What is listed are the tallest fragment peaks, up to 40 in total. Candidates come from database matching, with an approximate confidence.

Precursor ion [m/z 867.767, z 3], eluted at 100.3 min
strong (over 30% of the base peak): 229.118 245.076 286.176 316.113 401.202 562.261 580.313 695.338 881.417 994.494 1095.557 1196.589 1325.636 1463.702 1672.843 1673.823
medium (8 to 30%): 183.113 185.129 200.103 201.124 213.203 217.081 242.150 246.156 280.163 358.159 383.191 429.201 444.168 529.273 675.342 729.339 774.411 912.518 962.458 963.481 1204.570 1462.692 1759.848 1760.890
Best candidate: TALDEAQLSPLHETTLWDYLER (confident, 99%)
Formula: C116H177N29O39
Calculated monoisotopic mass: 2600.2758 Da
Measured neutral mass: 2600.279 Da
Order taken from the database: T1-L3, E5-Q7, P10-L11, Y19-R22
What each peak is: {"580.313": "y4", "695.338": "y5", "881.417": "y6", "994.494": "y7", "1095.557": "y8", "1196.589": "y9", "1325.636": "y10", "1462.692": "y11", "1672.843": "y13", "1759.848": "y14", "286.176": "b3", "401.202": "b4", "729.339": "b7", "383.191": "b4-H2O", "183.113": "int(LS-H2O)", "185.129": "int(AL)", "200.103": "int(AQ)", "201.124": "int(LS)", "217.081": "int(DE-CO)", "229.118": "int(LD)", "242.150": "int(QL)", "245.076": "int(DE)", "316.113": "int(DEA)", "358.159": "int(LDE)", "429.201": "int(ALDE)", "1463.702": "y11 iso1"}

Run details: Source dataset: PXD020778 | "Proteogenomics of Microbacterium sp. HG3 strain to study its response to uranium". The sample under study is from Microbacterium sp. Protease used: trypsin. Acquisition was done on Q Exactive HF.